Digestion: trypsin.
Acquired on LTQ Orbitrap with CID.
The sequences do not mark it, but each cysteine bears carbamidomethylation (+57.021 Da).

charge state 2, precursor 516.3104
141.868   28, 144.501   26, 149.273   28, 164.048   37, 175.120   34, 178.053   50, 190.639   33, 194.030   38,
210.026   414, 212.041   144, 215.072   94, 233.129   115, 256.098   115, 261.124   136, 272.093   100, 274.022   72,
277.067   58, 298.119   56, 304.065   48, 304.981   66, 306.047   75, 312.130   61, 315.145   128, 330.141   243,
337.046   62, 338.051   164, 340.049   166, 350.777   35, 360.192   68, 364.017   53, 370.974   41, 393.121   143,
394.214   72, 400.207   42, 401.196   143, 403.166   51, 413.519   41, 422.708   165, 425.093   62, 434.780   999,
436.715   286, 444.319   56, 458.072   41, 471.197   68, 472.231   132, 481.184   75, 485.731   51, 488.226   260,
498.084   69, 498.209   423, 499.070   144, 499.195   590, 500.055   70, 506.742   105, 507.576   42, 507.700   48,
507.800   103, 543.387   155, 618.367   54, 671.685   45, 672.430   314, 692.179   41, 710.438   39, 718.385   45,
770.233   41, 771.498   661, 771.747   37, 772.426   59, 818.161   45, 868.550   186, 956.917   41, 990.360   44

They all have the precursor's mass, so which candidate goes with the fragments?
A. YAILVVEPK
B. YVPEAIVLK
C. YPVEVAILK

Which one? C, YPVEVAILK. For the b and y ions, the match counts are 2 for A, 6 for B and 9 for C.

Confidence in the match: confident, 99%
Annotated peaks: 444.32 -> y4, 543.39 -> y5, 672.43 -> y6, 771.50 -> y7, 868.55 -> y8, 434.78 -> y8 2+, 261.12 -> b2, 360.19 -> b3, 772.43 -> b7, 233.13 -> a2, 507.80 -> p-NH3 2+